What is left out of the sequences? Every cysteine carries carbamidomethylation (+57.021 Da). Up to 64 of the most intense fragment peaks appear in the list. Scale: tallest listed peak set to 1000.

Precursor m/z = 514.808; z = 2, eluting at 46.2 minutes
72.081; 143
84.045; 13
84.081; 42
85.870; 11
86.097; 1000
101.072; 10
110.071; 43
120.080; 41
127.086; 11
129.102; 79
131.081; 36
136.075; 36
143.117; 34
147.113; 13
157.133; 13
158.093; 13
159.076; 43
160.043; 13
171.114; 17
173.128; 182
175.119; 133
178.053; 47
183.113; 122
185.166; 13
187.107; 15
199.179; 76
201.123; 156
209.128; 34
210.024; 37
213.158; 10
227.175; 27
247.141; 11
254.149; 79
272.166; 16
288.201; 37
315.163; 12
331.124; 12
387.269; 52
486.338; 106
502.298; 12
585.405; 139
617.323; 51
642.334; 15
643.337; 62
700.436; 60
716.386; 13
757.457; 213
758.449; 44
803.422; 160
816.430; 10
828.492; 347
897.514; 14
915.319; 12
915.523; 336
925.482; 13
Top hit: ISAGDVVVIR
Probability: 99%
Other candidates: nothing close
Modifications: none; Formula: C45H81N13O14; Bonds covered: 9 of 9; Source protein: Dihydroxy-acid dehydratase (ilvD, A0A9R0P4I8); Position in protein: 432-441; Organism: Amycolatopsis mediterranei; Neutral mass: 1027.601 Da; Stretches of unproven order: none
Peak assignments: imm. L/I 86.10; y8 828.49; y9 915.52; y7 757.46; a2 173.13; b2 201.12; imm. V 72.08; y5 585.41; y1 175.12; b2-18 183.11; y4 486.34; b3-18 254.15; y6 700.44; y3 387.27; internal SA 159.08; y2 288.20; internal SA-28 131.08; b7 642.33; y9-18 897.51; internal VI-28 185.17; y1-17 158.09; internal SAGD 331.12; internal VI 213.16

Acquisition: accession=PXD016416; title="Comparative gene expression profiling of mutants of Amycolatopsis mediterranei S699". Species: Amycolatopsis mediterranei S699. Cells lysed in SDS/DTT buffer with heat-freeze cycles and bead beating, acetone/TCA precipitation, trypsin digestion (in-solution or in-gel), nanoLC C18 reversed-phase with data-dependent MS/MS on an Orbitrap. The proteins had been digested by trypsin. Analysis was carried out on Q Exactive.